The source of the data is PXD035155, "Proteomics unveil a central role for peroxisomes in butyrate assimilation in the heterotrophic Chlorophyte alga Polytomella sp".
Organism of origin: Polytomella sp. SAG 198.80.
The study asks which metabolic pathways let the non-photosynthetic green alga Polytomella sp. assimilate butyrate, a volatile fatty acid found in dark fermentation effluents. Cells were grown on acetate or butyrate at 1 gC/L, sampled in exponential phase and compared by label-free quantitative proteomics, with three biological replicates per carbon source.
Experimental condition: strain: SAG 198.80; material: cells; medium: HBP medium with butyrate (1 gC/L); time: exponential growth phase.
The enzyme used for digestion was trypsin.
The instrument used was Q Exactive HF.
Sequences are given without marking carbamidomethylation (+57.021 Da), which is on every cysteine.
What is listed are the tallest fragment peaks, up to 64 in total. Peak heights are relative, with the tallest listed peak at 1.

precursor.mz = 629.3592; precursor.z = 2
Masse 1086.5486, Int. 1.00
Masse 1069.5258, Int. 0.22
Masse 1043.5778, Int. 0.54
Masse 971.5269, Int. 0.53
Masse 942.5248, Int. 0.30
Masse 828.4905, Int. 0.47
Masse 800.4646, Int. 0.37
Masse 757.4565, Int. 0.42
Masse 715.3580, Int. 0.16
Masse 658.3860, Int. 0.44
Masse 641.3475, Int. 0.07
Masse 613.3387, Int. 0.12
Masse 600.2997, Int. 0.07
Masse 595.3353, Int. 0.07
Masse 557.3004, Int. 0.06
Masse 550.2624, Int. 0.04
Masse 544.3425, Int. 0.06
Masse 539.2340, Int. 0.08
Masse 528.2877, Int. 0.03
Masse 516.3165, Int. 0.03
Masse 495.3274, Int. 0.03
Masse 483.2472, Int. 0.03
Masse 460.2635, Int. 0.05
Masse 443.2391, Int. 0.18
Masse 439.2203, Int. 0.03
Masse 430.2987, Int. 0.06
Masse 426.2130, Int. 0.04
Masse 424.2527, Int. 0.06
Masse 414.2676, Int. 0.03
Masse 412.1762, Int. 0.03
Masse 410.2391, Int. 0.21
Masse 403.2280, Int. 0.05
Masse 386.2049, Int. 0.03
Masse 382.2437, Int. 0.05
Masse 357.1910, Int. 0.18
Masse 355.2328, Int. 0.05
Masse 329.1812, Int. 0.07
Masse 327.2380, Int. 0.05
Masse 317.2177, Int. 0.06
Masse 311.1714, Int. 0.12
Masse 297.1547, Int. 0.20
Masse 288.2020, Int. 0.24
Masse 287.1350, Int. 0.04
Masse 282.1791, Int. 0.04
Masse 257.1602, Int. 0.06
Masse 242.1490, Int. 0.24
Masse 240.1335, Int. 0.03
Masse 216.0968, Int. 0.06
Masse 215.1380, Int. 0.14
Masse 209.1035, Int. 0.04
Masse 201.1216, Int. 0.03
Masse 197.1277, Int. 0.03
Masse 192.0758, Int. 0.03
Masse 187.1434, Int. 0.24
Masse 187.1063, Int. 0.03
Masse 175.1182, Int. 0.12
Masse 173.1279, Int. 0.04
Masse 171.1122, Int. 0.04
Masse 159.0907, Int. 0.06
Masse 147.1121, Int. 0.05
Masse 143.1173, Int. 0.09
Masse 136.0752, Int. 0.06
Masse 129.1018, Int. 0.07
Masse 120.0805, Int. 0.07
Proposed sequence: TLTNAVNNLGLK
How sure: firm
Mods: none; Theoretical neutral mass: 1256.7089 Da; Mass error: -4.0 ppm; Order taken from the database: T1-L2, G10-L11
Assignments:
1043.5778 → y10
828.4905 → y8
658.3860 → y6
757.4565 → y7
942.5248 → y9
187.1434 → a2
215.1380 → b2
311.1714 → internal-LTN-H2O
329.1812 → internal-LTN
129.1018 → y1-H2O
430.2987 → y4
544.3425 → y5
317.2177 → y3
147.1121 → y1
287.1350 → internal-TNA
386.2049 → internal-TNAV
197.1277 → b2-H2O